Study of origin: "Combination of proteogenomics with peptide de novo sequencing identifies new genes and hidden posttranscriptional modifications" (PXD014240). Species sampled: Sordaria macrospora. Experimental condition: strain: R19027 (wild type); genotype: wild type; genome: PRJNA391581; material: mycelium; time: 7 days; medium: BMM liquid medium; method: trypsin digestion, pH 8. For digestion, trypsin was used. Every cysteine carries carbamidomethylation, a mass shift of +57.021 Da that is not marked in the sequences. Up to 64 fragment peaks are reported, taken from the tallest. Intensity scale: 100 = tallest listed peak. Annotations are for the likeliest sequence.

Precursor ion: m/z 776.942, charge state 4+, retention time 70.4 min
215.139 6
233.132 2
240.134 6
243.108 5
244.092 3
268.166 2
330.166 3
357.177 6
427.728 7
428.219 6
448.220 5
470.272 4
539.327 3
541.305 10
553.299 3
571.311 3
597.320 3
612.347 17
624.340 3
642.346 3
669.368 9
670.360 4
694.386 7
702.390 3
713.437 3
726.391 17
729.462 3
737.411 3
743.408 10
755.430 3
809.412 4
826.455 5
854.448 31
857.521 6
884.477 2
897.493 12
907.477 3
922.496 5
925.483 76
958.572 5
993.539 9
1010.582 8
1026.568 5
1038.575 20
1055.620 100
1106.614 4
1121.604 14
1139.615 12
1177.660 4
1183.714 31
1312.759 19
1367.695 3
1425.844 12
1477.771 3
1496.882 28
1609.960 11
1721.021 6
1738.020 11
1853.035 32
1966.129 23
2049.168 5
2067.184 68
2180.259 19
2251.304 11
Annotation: internal IT = 215.139 | internal GGQ = 243.108 | internal DQ = 244.092 | internal TLD = 330.166 | internal LDQ = 357.177 | b9(2+) = 427.728 | b4 = 470.272 | b5 = 541.305 | b6 = 612.347 | b7 = 669.368 | b8 = 726.391 | y6 = 729.462 | a9 = 826.455 | b9 = 854.448 | y8 = 857.521 | a10 = 897.493 | b10-H2O = 907.477 | b10 = 925.483 | y9 = 958.572 | b11 = 1038.575 | y10 = 1055.620 | b12-H2O = 1121.604 | b12 = 1139.615 | y11 = 1183.714 | y12 = 1312.759 | y13 = 1425.844 | b15-H2O = 1477.771 | y14 = 1496.882 | y15 = 1609.960 | y16 = 1738.020 | y17 = 1853.035 | y18 = 1966.129 | y19-H2O = 2049.168 | y19 = 2067.184 | y20 = 2180.259 | y21 = 2251.304
Candidate: ARIEAAGGQAITLDQLALEKPTGANTLLLR
Probability: 99%
Mods: none
Formula: C135H234N40O43
Monoisotopic mass: 3103.7353 Da
Share of listed intensity explained: 84%
Backbone bonds with an ion: 20 of 29
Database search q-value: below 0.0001
Source protein: Large ribosomal subunit protein uL15/eL18 domain-containing protein (SMACR_06165, A0A8S8ZWQ9)
Species: Sordaria macrospora
Measured neutral mass: 3103.739 Da
Order not fixed by the main ion series: A1-E4, G23-A24, N25-R30